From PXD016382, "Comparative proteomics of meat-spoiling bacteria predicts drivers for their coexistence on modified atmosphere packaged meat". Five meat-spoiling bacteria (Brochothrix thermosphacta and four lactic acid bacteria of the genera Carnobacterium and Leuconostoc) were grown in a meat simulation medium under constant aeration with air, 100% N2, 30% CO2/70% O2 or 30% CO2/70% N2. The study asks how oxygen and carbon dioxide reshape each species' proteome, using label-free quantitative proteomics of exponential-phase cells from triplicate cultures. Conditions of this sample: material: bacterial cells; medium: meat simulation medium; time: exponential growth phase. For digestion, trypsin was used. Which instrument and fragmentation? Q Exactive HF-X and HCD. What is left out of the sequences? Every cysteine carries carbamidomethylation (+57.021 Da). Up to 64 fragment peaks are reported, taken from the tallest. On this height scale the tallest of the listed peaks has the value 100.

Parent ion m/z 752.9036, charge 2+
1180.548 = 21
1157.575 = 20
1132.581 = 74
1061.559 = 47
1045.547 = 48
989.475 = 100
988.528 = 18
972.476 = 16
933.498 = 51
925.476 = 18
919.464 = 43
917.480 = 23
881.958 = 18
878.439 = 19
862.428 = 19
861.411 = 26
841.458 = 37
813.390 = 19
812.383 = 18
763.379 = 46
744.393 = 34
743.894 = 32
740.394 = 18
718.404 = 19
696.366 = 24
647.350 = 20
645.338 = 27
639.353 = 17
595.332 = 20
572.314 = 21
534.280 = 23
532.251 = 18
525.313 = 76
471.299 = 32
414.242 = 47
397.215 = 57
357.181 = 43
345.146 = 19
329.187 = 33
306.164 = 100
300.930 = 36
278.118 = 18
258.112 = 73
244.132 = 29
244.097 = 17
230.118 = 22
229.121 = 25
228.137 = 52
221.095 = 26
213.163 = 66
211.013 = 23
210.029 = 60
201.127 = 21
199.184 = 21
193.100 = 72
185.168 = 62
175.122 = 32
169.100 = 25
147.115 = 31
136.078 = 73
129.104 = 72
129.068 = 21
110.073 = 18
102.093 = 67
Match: LSDKQSQAILDMR - 0.99
Formula: C62H109N19O22S; Theoretical neutral mass: 1503.7715 Da; Precursor mass error: +14.0 ppm; Protein: DNA gyrase subunit A (gyrA, A0A2X0Q2P5); Position in protein: 416-428; Residues whose order the peaks leave open: S6-Q7, A8-I9, L10-D11
Fragment assignments: {"175.122": "y1", "201.127": "b2", "306.164": "y2", "534.280": "y4", "572.314": "b5", "595.332": "y10++", "696.366": "y12++", "718.404": "y6", "743.894": "prec-H2O++", "744.393": "prec-NH3++", "933.498": "y8", "1061.559": "y9"}